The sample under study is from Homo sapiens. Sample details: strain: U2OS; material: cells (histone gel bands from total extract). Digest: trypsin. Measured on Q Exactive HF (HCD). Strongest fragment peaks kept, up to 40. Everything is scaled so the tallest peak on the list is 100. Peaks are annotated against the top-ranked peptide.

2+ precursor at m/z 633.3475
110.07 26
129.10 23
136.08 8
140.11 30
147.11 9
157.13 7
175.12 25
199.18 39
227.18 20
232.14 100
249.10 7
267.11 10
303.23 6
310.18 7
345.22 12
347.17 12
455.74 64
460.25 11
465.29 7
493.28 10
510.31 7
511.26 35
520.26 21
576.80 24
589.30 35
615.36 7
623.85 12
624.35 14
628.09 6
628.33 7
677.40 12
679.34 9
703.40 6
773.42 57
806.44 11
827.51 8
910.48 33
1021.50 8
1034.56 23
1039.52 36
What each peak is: 175.12 y1 +R, 232.14 y2 +G, 347.17 y3 +D, 460.25 y4 +I, 589.30 y5 +E, 773.42 y6 +K[Propionyl], 910.48 y7 +H, 455.74 y7++, 1039.52 y8 +E, 520.26 y8++, 576.80 y9++ +L, 227.18 b2 +LL, 493.28 b4 +EH, 677.40 b5 +K[Propionyl], 806.44 b6 +E, 1034.56 b8 +ID, 511.26 y8-H2O++, 199.18 a2, 465.29 a4, 249.10 internal EH-H2O, 267.11 internal EH, 110.07 imm H
Plausible peptides:
1. LLEHK[Propionyl]EIDGR (good, 90%)
Calculated monoisotopic mass: 1264.6776 Da
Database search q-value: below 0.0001
Source protein: 26S proteasome regulatory subunit 10B (PSMC6, P62333)
Location: 16-25
Taxon: Homo sapiens